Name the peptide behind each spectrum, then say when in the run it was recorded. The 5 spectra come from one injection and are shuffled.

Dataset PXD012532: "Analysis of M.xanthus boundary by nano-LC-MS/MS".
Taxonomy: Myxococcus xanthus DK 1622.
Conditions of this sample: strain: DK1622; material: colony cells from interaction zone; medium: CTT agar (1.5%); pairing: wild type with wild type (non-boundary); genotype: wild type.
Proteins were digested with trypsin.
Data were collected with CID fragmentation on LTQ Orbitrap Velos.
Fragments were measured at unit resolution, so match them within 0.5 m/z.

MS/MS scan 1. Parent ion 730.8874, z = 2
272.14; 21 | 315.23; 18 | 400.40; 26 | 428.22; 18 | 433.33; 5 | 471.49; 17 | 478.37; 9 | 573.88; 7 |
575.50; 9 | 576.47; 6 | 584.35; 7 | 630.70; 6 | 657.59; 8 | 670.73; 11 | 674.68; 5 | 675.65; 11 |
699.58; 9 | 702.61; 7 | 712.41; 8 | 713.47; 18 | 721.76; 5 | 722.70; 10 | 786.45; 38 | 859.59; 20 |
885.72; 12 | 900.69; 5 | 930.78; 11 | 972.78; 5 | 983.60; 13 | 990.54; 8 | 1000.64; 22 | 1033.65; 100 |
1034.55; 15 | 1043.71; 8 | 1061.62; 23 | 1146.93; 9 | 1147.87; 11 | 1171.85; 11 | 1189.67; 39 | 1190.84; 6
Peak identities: 272.14 = y2 +PR | 400.40 = y3 +Q | 471.49 = y4 +A | 584.35 = y5 +L | 699.58 = y6 +D | 786.45 = y7 +S | 885.72 = y8 +V | 1000.64 = y9 +D | 1147.87 = y10 +F | 674.68 = y12²⁺ +SL | 675.65 = b6 | 990.54 = b9 +SDL | 1061.62 = b10 +A | 1189.67 = b11 +Q | 983.60 = y9-NH3 | 657.59 = b6-H2O | 859.59 = b8-H2O | 972.78 = b9-H2O | 1043.71 = b10-H2O | 1171.85 = b11-H2O | 433.33 = a4 | 1033.65 = a10 | 1190.84 = b11 M+1
Peptide: LSLFDVSDLAQPR [confident]
Retention time: 90.7 min

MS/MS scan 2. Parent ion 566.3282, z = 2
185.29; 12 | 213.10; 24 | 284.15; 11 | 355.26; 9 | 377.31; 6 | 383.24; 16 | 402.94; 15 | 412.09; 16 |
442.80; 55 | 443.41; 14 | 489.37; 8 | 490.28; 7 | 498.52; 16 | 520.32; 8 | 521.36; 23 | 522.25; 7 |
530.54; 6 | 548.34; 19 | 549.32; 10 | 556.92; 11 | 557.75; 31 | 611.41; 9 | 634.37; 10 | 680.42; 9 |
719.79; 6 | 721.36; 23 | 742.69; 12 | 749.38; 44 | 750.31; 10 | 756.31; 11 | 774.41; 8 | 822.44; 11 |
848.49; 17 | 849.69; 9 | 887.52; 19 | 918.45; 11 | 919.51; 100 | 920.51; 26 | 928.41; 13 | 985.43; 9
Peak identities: 521.36 = y5 | 634.37 = y6 +L | 749.38 = y7 +D | 848.49 = y8 +V | 919.51 = y9 +A | 213.10 = b2 +VI | 284.15 = b3 +A | 383.24 = b4 +V | 611.41 = b6 +DL | 928.41 = b9 +PGY | 985.43 = b10 +G | 185.29 = a2 | 355.26 = a4 | 680.42 = a7 | 557.75 = prec-H2O²⁺ | 522.25 = y5 M+1 | 750.31 = y7 M+1 | 920.51 = y9 M+1
Peptide: VIAVDLPGYGK [confident]
Retention time: 68.0 min

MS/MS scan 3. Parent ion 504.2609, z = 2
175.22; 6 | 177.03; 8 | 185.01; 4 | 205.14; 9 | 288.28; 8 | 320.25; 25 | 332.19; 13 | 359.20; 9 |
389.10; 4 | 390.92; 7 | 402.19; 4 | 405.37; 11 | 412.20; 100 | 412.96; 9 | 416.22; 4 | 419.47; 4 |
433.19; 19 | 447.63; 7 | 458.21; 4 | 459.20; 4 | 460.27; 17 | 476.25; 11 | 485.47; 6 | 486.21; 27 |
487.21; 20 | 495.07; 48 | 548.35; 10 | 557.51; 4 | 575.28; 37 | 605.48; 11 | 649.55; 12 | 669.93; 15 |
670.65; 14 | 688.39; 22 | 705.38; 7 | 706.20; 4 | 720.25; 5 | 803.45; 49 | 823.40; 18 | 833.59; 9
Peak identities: 175.22 = y1 +R | 288.28 = y2 +I | 359.20 = y3 +A | 460.27 = y4 +T | 575.28 = y5 +D | 688.39 = y6 +L | 803.45 = y7 +D | 402.19 = y7²⁺ | 205.14 = b2 +GF | 320.25 = b3 +D | 433.19 = b4 +L | 548.35 = b5 +D | 649.55 = b6 +T | 720.25 = b7 +A | 833.59 = b8 +I | 557.51 = y5-H2O | 416.22 = b4-NH3 | 177.03 = a2 | 495.07 = prec-H2O²⁺
Peptide: GFDLDTAIR [confident]
Retention time: 69.9 min

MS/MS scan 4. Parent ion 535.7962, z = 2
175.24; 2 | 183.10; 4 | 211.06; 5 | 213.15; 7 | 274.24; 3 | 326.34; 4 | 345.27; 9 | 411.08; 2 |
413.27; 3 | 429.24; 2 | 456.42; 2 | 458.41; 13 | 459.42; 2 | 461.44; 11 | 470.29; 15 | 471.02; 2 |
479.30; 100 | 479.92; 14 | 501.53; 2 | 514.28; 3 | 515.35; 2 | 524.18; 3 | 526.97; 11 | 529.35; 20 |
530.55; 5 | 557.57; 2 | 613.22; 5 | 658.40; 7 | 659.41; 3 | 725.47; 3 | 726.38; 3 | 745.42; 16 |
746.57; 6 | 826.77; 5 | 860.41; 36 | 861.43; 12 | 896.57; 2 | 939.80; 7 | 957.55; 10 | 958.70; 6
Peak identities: 175.24 = y1 +R | 274.24 = y2 +V | 345.27 = y3 +A | 458.41 = y4 +L | 529.35 = y5 +A | 658.40 = y6 +E | 745.42 = y7 +S | 860.41 = y8 +D | 957.55 = y9 +P | 479.30 = y9²⁺ | 211.06 = b2 +LP | 413.27 = b4 +DS | 613.22 = b6 +EA | 726.38 = b7 +L | 896.57 = b9 +AV | 470.29 = y9-H2O²⁺ | 524.18 = b5-H2O | 183.10 = a2 | 514.28 = a5 | 526.97 = prec-H2O²⁺ | 459.42 = y4 M+1 | 530.55 = y5 M+1 | 659.41 = y6 M+1 | 746.57 = y7 M+1 | 861.43 = y8 M+1 | 958.70 = y9 M+1
Peptide: LPDSEALAVR [confident]
Retention time: 55.6 min

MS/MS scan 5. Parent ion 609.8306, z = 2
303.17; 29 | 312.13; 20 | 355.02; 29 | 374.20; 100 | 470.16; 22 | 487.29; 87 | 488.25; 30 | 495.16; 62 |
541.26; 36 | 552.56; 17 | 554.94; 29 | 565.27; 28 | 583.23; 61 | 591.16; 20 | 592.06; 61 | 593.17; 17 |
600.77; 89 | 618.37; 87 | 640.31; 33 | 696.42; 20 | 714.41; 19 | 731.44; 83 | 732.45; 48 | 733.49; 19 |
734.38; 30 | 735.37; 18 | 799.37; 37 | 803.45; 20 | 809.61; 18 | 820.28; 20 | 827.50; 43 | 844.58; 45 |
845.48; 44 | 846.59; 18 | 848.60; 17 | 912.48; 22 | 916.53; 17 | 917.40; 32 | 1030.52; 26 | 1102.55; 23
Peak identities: 303.17 = y2 +QR | 374.20 = y3 +A | 487.29 = y4 +L | 618.37 = y5 +M | 731.44 = y6 +L | 844.58 = y7 +L | 1030.52 = y9 +GE | 916.53 = b9 | 470.16 = b5-H2O | 714.41 = y6-NH3 or b7-H2O | 827.50 = y7-NH3 or b8-H2O | 600.77 = prec-H2O²⁺
Peptide: STGELLMLAQR [confident]
Retention time: 73.0 min